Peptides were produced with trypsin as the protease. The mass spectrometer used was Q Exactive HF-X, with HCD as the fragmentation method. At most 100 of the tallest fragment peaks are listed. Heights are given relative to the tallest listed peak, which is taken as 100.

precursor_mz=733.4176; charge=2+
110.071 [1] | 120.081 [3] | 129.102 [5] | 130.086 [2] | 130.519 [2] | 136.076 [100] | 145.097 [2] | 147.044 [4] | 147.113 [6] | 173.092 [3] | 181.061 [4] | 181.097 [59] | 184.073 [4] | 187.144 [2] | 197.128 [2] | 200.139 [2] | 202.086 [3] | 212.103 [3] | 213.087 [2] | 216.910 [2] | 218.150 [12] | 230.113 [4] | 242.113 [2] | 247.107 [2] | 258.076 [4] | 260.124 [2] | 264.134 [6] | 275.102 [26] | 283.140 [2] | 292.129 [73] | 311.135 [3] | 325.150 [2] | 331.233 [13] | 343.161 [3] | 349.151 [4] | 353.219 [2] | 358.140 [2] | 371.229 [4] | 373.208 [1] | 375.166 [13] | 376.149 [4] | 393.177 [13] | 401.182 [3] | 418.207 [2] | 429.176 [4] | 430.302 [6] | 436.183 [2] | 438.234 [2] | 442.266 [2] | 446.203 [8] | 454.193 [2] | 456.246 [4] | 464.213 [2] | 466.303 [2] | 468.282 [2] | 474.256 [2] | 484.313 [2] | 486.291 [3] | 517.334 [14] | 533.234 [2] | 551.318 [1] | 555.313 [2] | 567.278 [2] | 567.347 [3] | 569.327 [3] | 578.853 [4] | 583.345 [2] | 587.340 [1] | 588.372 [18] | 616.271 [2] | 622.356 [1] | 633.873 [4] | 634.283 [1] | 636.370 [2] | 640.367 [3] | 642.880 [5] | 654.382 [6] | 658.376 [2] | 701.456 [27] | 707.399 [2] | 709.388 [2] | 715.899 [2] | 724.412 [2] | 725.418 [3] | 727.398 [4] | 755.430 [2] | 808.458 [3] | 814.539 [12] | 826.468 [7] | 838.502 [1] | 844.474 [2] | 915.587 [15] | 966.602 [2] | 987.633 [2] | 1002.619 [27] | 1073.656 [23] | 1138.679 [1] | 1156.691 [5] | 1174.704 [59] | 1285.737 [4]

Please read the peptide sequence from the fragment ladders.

The precursor at m/z 733.4176, charge 2+, has a neutral mass of 1464.821 Da.

The y ladder begins at 19.018 (water plus a proton) and is read from the C-terminus:
y1 147.113: +128.095 = K
y2 218.150: +71.037 = A
y3 331.233: +113.083 = L/I
y4 430.302: +99.069 = V
y5 517.334: +87.032 = S
y6 588.372: +71.038 = A
y7 701.456: +113.084 = L/I
y8 814.539: +113.083 = L/I
y9 915.587: +101.048 = T
y10 1002.619: +87.032 = S
y11 1073.656: +71.037 = A
y12 1174.704: +101.048 = T
Final y -> MH+: 291.12 = a gap that may be Q + Y (this step gives no order)

b series from the N-terminal end, starting value H+ (1.007):
b2 292.129: +291.122 = a gap that may be Q + Y (this step gives no order)
b3 393.177: +101.048 = T
b4 464.213: +71.036 = A

These singly charged ions give only part of the sequence: [gap 291.122]TASTLLASVLAK. Mass does not tell L from I, so L stands for either.

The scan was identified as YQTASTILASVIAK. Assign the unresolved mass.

- YQ: calculated 291.122, observed 291.122
The peptide's calculated mass is 1464.819 Da.

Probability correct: 0.99
Peaks accounted for: {"129.102": "y_1-H2O", "130.086": "y_1-NH3", "136.076": "immonium Y", "145.097": "int TA-CO", "147.113": "y_1", "173.092": "int TA", "200.139": "y_2-H2O", "212.103": "int QT-H2O", "218.150": "y_2", "230.113": "int QT", "242.113": "int TAS-H2O", "260.124": "int TAS", "264.134": "a_2", "275.102": "b_2-NH3", "292.129": "b_2", "331.233": "y_3", "371.229": "int LASV", "373.208": "int ASTI", "375.166": "b_3-H2O", "376.149": "b_3-NH3", "393.177": "b_3", "430.302": "y_4", "446.203": "b_4-H2O", "464.213": "b_4", "517.334": "y_5", "533.234": "b_5-H2O", "578.853": "y_12-H2O^2", "588.372": "y_6", "634.283": "b_6-H2O", "642.880": "y_13-H2O^2", "701.456": "y_7", "724.412": "precursor-H2O^2", "814.539": "y_8", "915.587": "y_9", "1002.619": "y_10", "1073.656": "y_11", "1156.691": "y_12-H2O", "1174.704": "y_12", "1285.737": "y_13-NH3"}